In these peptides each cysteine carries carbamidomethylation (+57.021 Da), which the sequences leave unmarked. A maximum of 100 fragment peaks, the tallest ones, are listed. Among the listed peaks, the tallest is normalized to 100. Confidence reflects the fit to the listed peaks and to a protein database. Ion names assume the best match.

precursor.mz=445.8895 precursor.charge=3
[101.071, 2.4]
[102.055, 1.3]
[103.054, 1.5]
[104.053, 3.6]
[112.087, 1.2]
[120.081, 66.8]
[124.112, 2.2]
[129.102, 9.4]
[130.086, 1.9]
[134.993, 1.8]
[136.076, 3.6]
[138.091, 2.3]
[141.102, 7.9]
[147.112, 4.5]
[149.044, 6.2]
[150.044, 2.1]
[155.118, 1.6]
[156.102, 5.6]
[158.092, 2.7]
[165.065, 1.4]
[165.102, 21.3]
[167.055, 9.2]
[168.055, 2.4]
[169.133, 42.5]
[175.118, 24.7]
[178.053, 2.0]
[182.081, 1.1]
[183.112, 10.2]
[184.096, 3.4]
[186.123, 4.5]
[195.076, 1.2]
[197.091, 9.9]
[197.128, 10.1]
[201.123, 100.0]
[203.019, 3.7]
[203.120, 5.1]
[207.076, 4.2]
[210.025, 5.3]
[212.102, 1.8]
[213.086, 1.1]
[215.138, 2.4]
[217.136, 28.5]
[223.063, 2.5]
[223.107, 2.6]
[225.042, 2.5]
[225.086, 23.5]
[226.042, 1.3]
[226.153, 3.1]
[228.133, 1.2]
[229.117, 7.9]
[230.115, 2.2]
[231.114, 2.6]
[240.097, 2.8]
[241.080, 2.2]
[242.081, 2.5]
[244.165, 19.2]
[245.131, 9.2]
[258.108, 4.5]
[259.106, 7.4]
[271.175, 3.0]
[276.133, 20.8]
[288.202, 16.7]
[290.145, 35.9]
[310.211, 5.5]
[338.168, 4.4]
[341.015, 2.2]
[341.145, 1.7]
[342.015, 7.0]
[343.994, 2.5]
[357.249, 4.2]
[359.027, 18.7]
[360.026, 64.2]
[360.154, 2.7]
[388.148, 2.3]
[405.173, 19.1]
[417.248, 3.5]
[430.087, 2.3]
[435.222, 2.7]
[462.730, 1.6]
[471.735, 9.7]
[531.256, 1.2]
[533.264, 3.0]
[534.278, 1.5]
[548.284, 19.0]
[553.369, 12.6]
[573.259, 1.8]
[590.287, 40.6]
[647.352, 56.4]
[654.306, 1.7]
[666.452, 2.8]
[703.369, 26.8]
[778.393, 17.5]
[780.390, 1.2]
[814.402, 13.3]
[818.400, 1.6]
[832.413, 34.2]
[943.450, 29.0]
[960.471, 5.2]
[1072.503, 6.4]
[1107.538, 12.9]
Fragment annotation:
  101.071 Imm-Q
  102.055 Imm-E
  112.087 Imm-R-NH3
  120.081 Imm-F
  158.092 y1-NH3
  175.118 y1
  186.123 GK internal
  201.123 a2
  229.117 b2
  240.097 QE-H2O internal
  258.108 QE internal
  276.133 FQ internal
  290.145 y2
  388.148 y3-NH3
  405.173 y3
  471.735 y8-H2O 2+
  533.264 y4
  573.259 y5-NH3
  590.287 y5
  703.369 y6
  814.402 y7-H2O
  832.413 y7
  943.450 y8-NH3
  960.471 y8
  1107.538 y9
Candidates: {"DLFQEIGKDDR": "secure"}
Elemental formula: C57H90N16O21 | Error: +0.0 ppm | Matched intensity: 45% | Cleavages seen: 9 of 10 | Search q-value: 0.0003 | Order not shown by the fragments: D1-L2

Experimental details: Sample organism: Homo sapiens. Proteins were proteolysed with trypsin. The experiment used Q Exactive Plus as its mass spectrometer. These are deconvoluted peaks, so an ion of higher charge, the precursor included, can appear at its 1+ m/z.